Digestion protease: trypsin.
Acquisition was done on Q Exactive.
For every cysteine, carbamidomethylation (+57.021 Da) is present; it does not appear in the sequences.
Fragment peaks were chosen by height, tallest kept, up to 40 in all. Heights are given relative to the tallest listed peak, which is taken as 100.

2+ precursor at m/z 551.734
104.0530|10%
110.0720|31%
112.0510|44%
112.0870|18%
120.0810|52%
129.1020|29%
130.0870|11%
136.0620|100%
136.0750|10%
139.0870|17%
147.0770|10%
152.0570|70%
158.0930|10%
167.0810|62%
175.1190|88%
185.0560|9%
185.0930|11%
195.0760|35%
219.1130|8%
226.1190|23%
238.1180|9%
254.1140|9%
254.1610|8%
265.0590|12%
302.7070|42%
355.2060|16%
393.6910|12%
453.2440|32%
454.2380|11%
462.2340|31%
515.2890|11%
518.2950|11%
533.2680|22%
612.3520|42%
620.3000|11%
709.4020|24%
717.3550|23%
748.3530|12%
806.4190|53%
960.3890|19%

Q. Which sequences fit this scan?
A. FAS[+79.9663]PSATADR
Posterior probability: 99%

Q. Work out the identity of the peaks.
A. immonium R-NH3 (112.0870); immonium F (120.0810); y1-NH3 (158.0930); y1 (175.1190); b2 (219.1130); y8-H3PO4 2+ (393.6910); y4 (462.2340); y5 (533.2680); y6 (620.3000); y7 (717.3550)

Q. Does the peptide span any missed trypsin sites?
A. Missed sites: 0.

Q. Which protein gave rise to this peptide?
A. VAD-4 (vad-4, Q7RWE7), residues 674 to 683.